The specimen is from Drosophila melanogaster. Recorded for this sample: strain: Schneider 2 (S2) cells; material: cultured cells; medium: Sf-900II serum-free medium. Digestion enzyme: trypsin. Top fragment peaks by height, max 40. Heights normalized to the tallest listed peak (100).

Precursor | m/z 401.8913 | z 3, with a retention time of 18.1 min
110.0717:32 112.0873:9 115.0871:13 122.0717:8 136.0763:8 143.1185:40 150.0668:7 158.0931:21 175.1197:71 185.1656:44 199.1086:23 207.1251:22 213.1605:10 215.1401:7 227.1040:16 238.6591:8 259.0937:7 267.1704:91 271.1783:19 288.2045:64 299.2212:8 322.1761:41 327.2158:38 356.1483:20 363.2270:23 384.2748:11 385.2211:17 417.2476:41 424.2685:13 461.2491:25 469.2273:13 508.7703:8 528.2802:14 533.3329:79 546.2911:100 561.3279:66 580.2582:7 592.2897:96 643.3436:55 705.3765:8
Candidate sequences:
* GIRPHPEEIR (99%)
Explained intensity: 65% | Cleavages seen: 7 of 9 | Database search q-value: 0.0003 | Order not fixed by the main ion series: G1-R3
Fragment matches:
- y4, 546.2911
- a5, 533.3329
- y1, 175.1197
- b5, 561.3279
- y2, 288.2045
- y5, 643.3436
- y5++, 322.1761
- y3, 417.2476
- a2, 143.1185
- b3, 327.2158
- Imm-H, 110.0717
- internal PE-CO, 199.1086
- y1-NH3, 158.0931
- internal PEE, 356.1483
- y2-NH3, 271.1783
- internal PE, 227.1040
- y4-H2O, 528.2802
- b4, 424.2685
- Imm-R-NH3, 112.0873
- y8-NH3++, 508.7703
- a3, 299.2212
- internal EE, 259.0937